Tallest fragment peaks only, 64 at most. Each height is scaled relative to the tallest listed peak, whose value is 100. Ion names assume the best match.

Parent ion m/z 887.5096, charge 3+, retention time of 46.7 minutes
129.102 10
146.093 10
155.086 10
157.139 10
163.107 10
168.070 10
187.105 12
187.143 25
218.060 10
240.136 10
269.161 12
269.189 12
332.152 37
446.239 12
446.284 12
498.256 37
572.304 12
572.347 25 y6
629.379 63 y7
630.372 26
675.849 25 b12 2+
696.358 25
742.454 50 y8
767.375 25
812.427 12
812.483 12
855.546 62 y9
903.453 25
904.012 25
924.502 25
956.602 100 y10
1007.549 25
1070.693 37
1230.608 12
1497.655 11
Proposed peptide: DLPNKDQLQGQLAGLLTILGGAGLVR
Estimated probability: 0.60
Observed mass: 2659.507 Da

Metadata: Sample conditions: organism: Schwanniomyces etchellsii; strain: CECT 11406; material: yeast cells. Peptides were produced with trypsin as the protease. Measurements were performed with TripleTOF 6600+ as the instrument.